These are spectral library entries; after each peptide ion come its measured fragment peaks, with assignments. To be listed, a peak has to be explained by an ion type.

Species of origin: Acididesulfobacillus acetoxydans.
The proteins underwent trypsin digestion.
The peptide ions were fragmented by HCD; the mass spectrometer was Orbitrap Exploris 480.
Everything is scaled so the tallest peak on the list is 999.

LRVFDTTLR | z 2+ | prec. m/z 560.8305
120.081: 756 = Imm-F, 158.093: 192 = y1-NH3+, 175.120: 999 = y1+, 253.168: 463 = b2-NH3+,
490.302: 829 = y4+, 552.321: 274 = p-NH3++, 605.330: 230 = y5+, 631.359: 773 = b5+,
732.414: 215 = b6+, 752.403: 339 = y6+, 833.464: 339 = b7+, 851.473: 583 = y7+,
946.552: 221 = b8+
Match probability: 0.99

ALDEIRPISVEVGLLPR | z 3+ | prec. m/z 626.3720
102.056: 112 = Imm-E, 157.135: 495 = a2+, 175.121: 62 = y1+, 185.129: 150 = b2+,
201.125: 120 = internal IS, 229.121: 67 = internal LD, 255.146: 39 = y2-NH3+, 272.175: 97 = y2+,
300.158: 58 = b3+, 385.260: 80 = y3+, 429.201: 32 = b4+, 498.345: 91 = y4+,
555.365: 500 = y5+, 654.432: 248 = y6+, 668.408: 93 = y12++, 698.389: 55 = b6+,
724.950: 162 = y13++, 783.473: 184 = y7+, 789.484: 132 = y14++, 837.987: 72 = y15-H2O++,
846.990: 999 = y15++, 903.537: 47 = y16++, 908.521: 65 = b8+, 969.584: 34 = y9+,
977.551: 97 = b9-H2O+, 995.559: 99 = b9+, 1094.627: 83 = b10+, 1223.662: 219 = b11+
Match probability: 0.99

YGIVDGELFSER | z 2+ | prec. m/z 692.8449
102.056: 32 = Imm-E, 120.082: 68 = Imm-F, 136.077: 322 = Imm-Y, 143.119: 68 = internal GI-CO,
171.114: 76 = internal GI, 175.120: 109 = y1+, 185.166: 85 = internal IV-CO, 193.099: 31 = a2+,
213.161: 45 = internal IV, 221.093: 270 = b2+, 243.136: 28 = internal EL, 300.159: 38 = internal GEL,
334.178: 280 = b3+, 374.169: 23 = y3-NH3+, 391.196: 69 = y3+, 538.266: 122 = y4+,
548.280: 24 = b5+, 651.350: 166 = y5+, 780.390: 74 = y6+, 837.416: 553 = y7+,
952.442: 999 = y8+, 1051.511: 821 = y9+, 1164.602: 47 = y10+, 1221.620: 165 = y11+
Match probability: 0.99

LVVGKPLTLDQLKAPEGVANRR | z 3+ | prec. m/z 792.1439
102.056: 27 = Imm-E, 175.120: 70 = y1+, 185.166: 185 = a2+, 186.124: 143 = internal GK,
213.161: 229 = b2+, 285.194: 117 = internal VGK, 497.348: 36 = b5+, 549.319: 47 = y10++,
669.886: 127 = y12++, 672.395: 25 = y6+, 721.427: 115 = y20+++, 727.400: 28 = y13++,
783.936: 61 = y14++, 834.461: 40 = y15++, 898.492: 26 = y8+, 931.023: 69 = y17-NH3++,
931.527: 88 = y17-NH3++ M+1, 939.537: 999 = y17++, 1003.586: 31 = y18++, 1032.097: 237 = y19++,
1081.625: 179 = y20++
Match probability: 0.99

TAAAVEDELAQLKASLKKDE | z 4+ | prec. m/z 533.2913
101.072: 174 = Imm-Q, 102.056: 169 = Imm-E, 115.088: 159 = internal AA-CO, 143.083: 213 = internal AA,
143.119: 309 = internal AV-CO, 145.098: 999 = a2+, 171.114: 137 = internal AV, 173.093: 661 = b2+,
183.115: 95 = internal SL-H2O, 200.141: 721 = internal KA, 201.125: 133 = internal SL, 242.152: 107 = internal QL,
244.131: 229 = b3+, 315.169: 171 = b4+, 391.186: 224 = y3+, 414.233: 104 = b5+,
571.330: 116 = y10-H2O++, 615.859: 494 = y11++, 672.404: 291 = y12++, 719.406: 71 = y6+,
727.922: 126 = y13-H2O++, 736.928: 126 = y13++, 737.423: 132 = y13++ M+1, 785.427: 89 = y14-H2O++,
790.433: 187 = y7+, 794.439: 498 = y14++, 849.951: 202 = y15-H2O++, 850.455: 241 = y15-NH3++,
858.962: 891 = y15++, 908.494: 314 = y16++, 918.528: 112 = y8+, 944.007: 77 = y17++
Match probability: 0.99